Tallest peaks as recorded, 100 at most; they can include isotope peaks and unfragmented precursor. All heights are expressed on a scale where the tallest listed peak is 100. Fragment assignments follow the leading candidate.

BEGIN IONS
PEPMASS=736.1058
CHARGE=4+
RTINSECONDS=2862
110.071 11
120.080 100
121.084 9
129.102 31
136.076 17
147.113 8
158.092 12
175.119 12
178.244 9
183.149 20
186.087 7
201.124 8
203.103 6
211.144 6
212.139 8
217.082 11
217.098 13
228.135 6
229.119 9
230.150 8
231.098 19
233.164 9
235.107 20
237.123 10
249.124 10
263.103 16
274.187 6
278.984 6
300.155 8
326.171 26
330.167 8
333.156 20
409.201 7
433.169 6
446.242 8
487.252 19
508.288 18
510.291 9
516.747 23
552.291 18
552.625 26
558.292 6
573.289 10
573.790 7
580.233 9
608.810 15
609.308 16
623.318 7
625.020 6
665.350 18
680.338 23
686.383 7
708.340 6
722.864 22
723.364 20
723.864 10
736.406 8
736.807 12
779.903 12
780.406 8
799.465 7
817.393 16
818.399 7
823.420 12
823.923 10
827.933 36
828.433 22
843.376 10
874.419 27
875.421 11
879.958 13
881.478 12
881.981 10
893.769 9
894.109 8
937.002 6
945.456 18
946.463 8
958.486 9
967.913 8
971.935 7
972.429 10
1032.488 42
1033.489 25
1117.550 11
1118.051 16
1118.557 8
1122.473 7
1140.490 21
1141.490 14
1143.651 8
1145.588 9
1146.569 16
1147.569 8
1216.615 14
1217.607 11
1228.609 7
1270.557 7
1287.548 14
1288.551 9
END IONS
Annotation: y1 +R = 175.119, y4 +AVY = 508.288, y5 +D = 623.318, y6 +G = 680.338, y7 +H = 817.393, y7^2 = 409.201, y8 +G = 874.419, y9 +A = 945.456, y10 +S = 1032.488, y10^2 = 516.747, y11^2 +L = 573.289, y12 +A = 1216.615, y12^2 = 608.810, y13^2 +L = 665.350, y14^2 +D = 722.864, y16^2 +PL = 827.933, y16^3 = 552.291, y21^2 = 1117.550, y25^3 = 893.769, b2 +FD = 263.103, b10 = 1140.490, b11 +F = 1287.548, y1-17 = 158.092, b10-18 = 1122.473, a2 = 235.107, int. PL-28 = 183.149, int. LS = 201.124, int. PL = 211.144, int. TK-18 = 212.139, int. DT = 217.082, int. LD = 229.119, int. TK = 230.150, int. DLA = 300.155, int. PLD = 326.171, int. PLDLA = 510.291, H immonium = 110.071, F immonium = 120.080, Y immonium = 136.076, F immonium 13C = 121.084, y16^3 13C = 552.625, y11^2 13C = 573.790, y12^2 13C = 609.308, y14^2 13C = 723.364, y14^2 13C2 = 723.864, y7 13C = 818.399, y16^2 13C = 828.433, y8 13C = 875.421, y25^3 13C = 894.109, y9 13C = 946.463, y10 13C = 1033.489, y21^2 13C = 1118.051, y21^2 13C2 = 1118.557, b10 13C = 1141.490, b11 13C = 1288.551
Leading candidate: FDTDTKPYGDFPLDLALSAGHGDAVYR - 99%
PTMs: none; Molecular formula: C133H193N33O43; Calculated mass: 2940.3930 Da; Precursor error: +0.4 ppm; Explained intensity: 66%; Observed mass: 2940.394 Da; Residues the ladder does not order: F1-D2, T3-K6, P7-D10, P12-L13, A24-Y26
Looks chimeric with: NAFLLC[Carbamidomethyl]DNLTEIIAKPENK (3+), giving y1 = 147.113, b2 = 186.087, b3 = 333.156, b4 = 446.242, y4 = 487.252, y6 = 686.383, y7 = 799.465

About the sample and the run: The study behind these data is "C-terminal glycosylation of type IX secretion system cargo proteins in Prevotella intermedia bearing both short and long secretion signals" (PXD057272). Source organism: Prevotella intermedia ATCC 25611 = DSM 20706. The study characterises C-terminal glycosylation and signal cleavage of type IX secretion system cargo proteins in Prevotella intermedia, which carry short or long C-terminal signal domains. Membrane and outer membrane vesicle fractions were partially deglycosylated, separated by SDS-PAGE into gel segments and analysed by LC-MS/MS; culture fluid proteins below 10 kDa were analysed to locate cleavage sites. Sample details: strain: ATCC 25611; medium: brain-heart infusion and tryptic soy broth with hemin, vitamin K and cysteine; time: 24 h growth. The proteins underwent trypsin digestion. Which instrument? Orbitrap Fusion Lumos.